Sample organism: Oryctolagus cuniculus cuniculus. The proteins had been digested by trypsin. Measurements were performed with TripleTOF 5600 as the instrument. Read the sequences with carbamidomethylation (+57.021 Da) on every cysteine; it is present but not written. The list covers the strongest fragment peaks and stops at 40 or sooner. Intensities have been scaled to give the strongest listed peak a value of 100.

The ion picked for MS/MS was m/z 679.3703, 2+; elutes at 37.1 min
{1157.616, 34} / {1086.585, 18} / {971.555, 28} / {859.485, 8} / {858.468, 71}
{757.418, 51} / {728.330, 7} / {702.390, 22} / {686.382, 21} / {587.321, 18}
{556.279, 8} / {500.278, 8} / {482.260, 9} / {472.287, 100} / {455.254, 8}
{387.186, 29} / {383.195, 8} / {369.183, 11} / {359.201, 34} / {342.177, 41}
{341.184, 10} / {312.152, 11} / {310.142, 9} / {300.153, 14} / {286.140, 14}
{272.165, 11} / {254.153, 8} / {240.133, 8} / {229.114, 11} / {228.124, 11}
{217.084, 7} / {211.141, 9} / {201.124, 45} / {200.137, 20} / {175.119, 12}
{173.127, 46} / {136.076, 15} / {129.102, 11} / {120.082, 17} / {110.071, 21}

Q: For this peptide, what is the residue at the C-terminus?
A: Arginine, written R.

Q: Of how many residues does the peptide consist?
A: Its length is 13 residues.

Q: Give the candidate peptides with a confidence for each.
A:
1) SLADLTAVDIPSR (prob. 99%)

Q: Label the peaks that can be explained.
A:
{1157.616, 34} [y11+] / {1086.585, 18} [y10+] / {971.555, 28} [y9+] / {859.485, 8} [unknown] / {858.468, 71} [y8+]
{757.418, 51} [y7+] / {728.330, 7} [unknown] / {702.390, 22} [unknown] / {686.382, 21} [y6+] / {587.321, 18} [y5+]
{556.279, 8} [unknown] / {500.278, 8} [b5+] / {482.260, 9} [b5-H2O+] / {472.287, 100} [y4+] / {455.254, 8} [y4-NH3+]
{387.186, 29} [b4+] / {383.195, 8} [unknown] / {369.183, 11} [b4-H2O+] / {359.201, 34} [y3+] / {342.177, 41} [y3-NH3+]
{341.184, 10} [unknown] / {312.152, 11} [unknown] / {310.142, 9} [unknown] / {300.153, 14} [int(LAD)] / {286.140, 14} [int(AVD)]
{272.165, 11} [b3+] / {254.153, 8} [b3-H2O+] / {240.133, 8} [unknown] / {229.114, 11} [unknown] / {228.124, 11} [unknown]
{217.084, 7} [unknown] / {211.141, 9} [unknown] / {201.124, 45} [b2+] / {200.137, 20} [unknown] / {175.119, 12} [y1+]
{173.127, 46} [a2+] / {136.076, 15} [unknown] / {129.102, 11} [unknown] / {120.082, 17} [unknown] / {110.071, 21} [unknown]

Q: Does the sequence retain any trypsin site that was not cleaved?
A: None.

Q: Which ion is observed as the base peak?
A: The peak at m/z 472.287 belongs to y4+, i.e. the last 4 residues (IPSR), charge 1+.